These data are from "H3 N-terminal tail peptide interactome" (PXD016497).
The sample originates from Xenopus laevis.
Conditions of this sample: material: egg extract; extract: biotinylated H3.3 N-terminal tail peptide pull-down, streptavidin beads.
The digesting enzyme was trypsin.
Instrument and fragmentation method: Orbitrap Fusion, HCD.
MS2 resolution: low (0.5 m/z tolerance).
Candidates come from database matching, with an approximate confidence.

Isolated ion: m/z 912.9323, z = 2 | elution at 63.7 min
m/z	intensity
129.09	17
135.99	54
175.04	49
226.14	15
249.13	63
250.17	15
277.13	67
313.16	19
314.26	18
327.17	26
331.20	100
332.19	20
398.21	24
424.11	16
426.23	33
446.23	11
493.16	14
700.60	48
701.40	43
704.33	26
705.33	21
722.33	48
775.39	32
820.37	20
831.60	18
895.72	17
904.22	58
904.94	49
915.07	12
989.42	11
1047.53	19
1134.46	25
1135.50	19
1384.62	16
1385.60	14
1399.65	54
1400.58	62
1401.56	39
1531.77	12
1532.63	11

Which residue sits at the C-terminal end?
The residue is arginine (R).

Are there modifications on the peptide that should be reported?
No modifications to list.

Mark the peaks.
331.20 = y2 | 277.13 = b2 | 249.13 = a2 | 904.22 = parent-H2O²⁺ | 175.04 = y1 | 722.33 = y5 | 704.33 = y5-H2O | 1134.46 = y9-NH3 | 820.37 = y6-NH3 | 1047.53 = y8-NH3 | 1135.50 = y9-NH3 isotope | 313.16 = y2-H2O | 831.60 = y13²⁺ | 1384.62 = y11-NH3 | 424.11 = b3 | 1385.60 = y11-NH3 isotope | 493.16 = b4-H2O | 446.23 = y3

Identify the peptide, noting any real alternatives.
YLFSYSNIDFEDRR
Confidence: 99%

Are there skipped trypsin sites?
Yes, 1; the enzyme did not cut after R13.